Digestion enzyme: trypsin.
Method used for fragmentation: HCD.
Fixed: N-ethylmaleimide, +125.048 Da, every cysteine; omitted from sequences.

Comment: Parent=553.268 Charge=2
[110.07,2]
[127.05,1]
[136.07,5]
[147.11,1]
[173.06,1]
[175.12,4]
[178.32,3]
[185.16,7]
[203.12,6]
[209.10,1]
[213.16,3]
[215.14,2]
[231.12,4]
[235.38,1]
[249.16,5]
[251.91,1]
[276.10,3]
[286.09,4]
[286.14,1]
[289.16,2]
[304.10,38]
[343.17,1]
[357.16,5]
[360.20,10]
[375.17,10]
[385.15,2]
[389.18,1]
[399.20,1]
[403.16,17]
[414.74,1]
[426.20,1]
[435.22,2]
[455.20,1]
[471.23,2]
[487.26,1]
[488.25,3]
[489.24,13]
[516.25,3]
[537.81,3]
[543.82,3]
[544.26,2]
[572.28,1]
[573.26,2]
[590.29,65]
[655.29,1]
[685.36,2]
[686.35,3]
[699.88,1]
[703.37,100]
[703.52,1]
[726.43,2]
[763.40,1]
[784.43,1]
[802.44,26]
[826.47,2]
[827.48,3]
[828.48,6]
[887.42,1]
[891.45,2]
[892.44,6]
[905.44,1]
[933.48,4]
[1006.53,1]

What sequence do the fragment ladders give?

With a charge of 2+, the precursor at m/z 553.268 amounts to 1104.521 Da as a neutral molecule.

y series, read from the C-terminus, starting from water plus a proton (19.018):
y1 175.12: +156.10 = R
y2 289.16: +114.04 = N
y3 360.20: +71.04 = A
y4 489.24: +129.04 = E
y5 590.29: +101.05 = T
y6 703.37: +113.08 = L/I
y7 802.44: +99.07 = V
y8 933.48: +131.04 = M
Between the last y ion and the whole peptide (MH+): 172.05 = possibly D + G

b series, reading in from the N-terminus, initial value a proton (1.007):
b2 173.06: +172.05 = possibly D + G
b3 304.10: +131.04 = M
b4 403.16: +99.06 = V
b5 516.25: +113.09 = L/I

Result: <172.05>MVLTEANR, incomplete where a mass is shown. Any L could be I.

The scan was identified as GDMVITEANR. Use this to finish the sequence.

- GD: calculated 172.048, observed 172.05
Calculated mass 1104.523 Da; observed 1104.521 Da.

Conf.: secure, 99%
Labelled peaks: 175.12 y1, 289.16 y2, 360.20 y3, 489.24 y4, 590.29 y5, 703.37 y6, 802.44 y7, 933.48 y8, 173.06 b2, 304.10 b3, 403.16 b4, 516.25 b5, 343.17 y3-NH3, 471.23 y4-H2O, 572.28 y5-H2O, 573.26 y5-NH3, 685.36 y6-H2O, 686.35 y6-NH3, 784.43 y7-H2O, 286.09 b3-H2O, 385.15 b4-H2O, 276.10 a3, 375.17 a4, 488.25 a5, 544.26 precursor-H2O 2+, 185.16 internal VI-CO, 203.12 internal MV-CO, 213.16 internal VI, 215.14 internal IT, 231.12 internal MV